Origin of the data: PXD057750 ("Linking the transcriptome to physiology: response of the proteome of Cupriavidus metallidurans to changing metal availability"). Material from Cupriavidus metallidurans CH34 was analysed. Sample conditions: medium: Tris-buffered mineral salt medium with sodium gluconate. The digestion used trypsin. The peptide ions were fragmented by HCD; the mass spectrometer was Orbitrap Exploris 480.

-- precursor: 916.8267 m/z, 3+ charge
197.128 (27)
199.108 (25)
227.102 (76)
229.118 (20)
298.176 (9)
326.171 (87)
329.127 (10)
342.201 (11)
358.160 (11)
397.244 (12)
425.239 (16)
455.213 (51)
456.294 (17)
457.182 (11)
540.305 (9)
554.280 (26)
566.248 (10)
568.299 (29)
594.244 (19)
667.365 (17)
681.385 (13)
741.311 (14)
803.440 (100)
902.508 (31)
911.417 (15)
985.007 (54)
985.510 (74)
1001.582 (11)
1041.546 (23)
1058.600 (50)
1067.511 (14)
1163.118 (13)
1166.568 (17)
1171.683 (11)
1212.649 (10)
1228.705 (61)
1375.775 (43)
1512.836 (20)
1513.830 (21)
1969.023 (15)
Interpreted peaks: 456.294 y4; 803.440 y7; 902.508 y8; 1001.582 y9; 1058.600 y10; 1171.683 y11; 1228.705 y12; 1375.775 y13; 1512.836 y14; 1969.023 y18; 985.007 y18^2+; 1041.546 y19^2+; 197.128 b2; 326.171 b3; 425.239 b4; 554.280 b5; 667.365 b6; 298.176 a3; 397.244 a4; 199.108 internal PE-28; 227.102 internal PE; 229.118 internal EV; 329.127 internal PAC[Carbamidomethyl]; 342.201 internal VEI; 358.160 internal EVE; 455.213 internal PEVE; 568.299 internal PEVEI; 594.244 internal PAC[Carbamidomethyl]QH; 681.385 internal PEVEIL; 741.311 internal PAC[Carbamidomethyl]QHF; 985.510 y18^2+ isotope; 1513.830 y14 isotope
Candidate: VPEVEILPAC[Carbamidomethyl]QHFGLGVVPYSPIAR [0.99]
Chemical formula: C127H198N32O34S
Monoisotopic mass: 2747.4469 Da
Mass error: +4.1 ppm
Share of listed intensity explained: 91%
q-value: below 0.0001
From protein: Aldo/keto oxidoreductase, NADP-binding (mocA, Q1LAP0)
Location: 189-213
Organism: Cupriavidus metallidurans
Order not fixed by the main ion series: V1-P2, P8-Q11, P19-S21, P22-R25